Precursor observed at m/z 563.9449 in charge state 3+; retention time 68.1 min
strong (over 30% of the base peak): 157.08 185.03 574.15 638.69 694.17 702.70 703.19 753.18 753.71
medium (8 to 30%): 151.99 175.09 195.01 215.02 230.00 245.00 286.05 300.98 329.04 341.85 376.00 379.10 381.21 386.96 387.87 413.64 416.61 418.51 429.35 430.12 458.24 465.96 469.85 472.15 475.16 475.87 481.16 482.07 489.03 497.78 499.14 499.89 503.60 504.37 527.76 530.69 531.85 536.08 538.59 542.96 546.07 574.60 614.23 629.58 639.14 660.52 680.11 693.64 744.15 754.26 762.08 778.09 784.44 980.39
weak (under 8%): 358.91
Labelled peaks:
y1: 175.09
y4: 458.24
y6++: 381.21
y7++: 416.61
y8++: 481.16
y10++: 574.15
y11++: 638.69
y12++: 702.70
y13++: 753.18
b2: 185.03
b3: 286.05
b8++: 430.12
b13++: 694.17
a2: 157.08
y9++ or b10++: 538.59
y5 or b6: 614.23
Peptide call: AITQEADEAFRPGER
Reliability: 0.99
PTMs: none | Mass error: +0.6 ppm | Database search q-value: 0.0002 | Species: Cupriavidus necator | Neutral mass: 1688.813 Da | Order not shown by the fragments: A1-I2, A6-D7, F10-R11, P12-G13

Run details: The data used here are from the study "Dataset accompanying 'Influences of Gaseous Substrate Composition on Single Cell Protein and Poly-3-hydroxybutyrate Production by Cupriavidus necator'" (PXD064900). Sample source (organism): Cupriavidus necator H16. Experimental condition: strain: H16 (ATCC 17699); material: cell pellet; medium: defined minimal medium DSM 55 modified. The sample was digested using trypsin. Instrument | Orbitrap Fusion Lumos. Low-resolution MS/MS; allow 0.5 m/z on fragment masses.